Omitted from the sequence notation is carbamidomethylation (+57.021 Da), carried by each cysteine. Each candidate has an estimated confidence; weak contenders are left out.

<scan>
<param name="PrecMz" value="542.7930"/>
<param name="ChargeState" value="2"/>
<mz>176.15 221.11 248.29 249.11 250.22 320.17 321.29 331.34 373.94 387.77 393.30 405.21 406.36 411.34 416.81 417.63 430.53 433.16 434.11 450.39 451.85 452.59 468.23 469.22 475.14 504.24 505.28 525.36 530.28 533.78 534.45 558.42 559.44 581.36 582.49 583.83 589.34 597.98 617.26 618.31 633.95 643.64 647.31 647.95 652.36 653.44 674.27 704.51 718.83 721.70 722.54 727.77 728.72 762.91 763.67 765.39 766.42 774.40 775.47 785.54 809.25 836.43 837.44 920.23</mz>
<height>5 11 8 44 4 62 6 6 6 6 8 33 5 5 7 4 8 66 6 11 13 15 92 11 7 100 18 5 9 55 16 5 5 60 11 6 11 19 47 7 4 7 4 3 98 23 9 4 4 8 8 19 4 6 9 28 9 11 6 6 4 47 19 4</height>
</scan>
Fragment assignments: y2+ = 248.29 | y3+ = 411.34 | y4+ = 468.23 | y5+ = 581.36 | y6+ = 652.36 | y7+ = 765.39 | y8+ = 836.43 | b2+ = 249.11 | b3+ = 320.17 | b4+ = 433.16 | b5+ = 504.24 | b6+ = 617.26 | b7+ = 674.27 | b8+ = 837.44 | a2+ = 221.11 | a4+ = 405.21 | a6+ = 589.34 | p-H2O++ = 533.78 | b4+ iso1 = 434.11 | y4+ iso1 = 469.22 | b5+ iso1 = 505.28 | y5+ iso1 = 582.49 | b6+ iso1 = 618.31 | y6+ iso1 = 653.44 | y7+ iso1 = 766.42
Call: [Gln->pyro-Glu]-QHALAIGYTK (very high, 99%)
Modifications: cyclisation to pyroglutamate on the N-terminus
Elemental formula: C50H77N13O14
Theoretical neutral mass: 1083.5713 Da
Matched intensity: 76%
Backbone bonds with an ion: 7 of 9
Protein's organism: Oryza sativa
Residues the ladder does not order: Q1-H2, T9-K10

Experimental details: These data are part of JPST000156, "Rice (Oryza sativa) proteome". Organism(s): Oryza sativa. Recorded for this sample: material: undifferentiated cultured cells; extract: tryptic digest. The digest was prepared with trypsin. Instrument of acquisition: LTQ Orbitrap. Fragment tolerance: 0.5 m/z.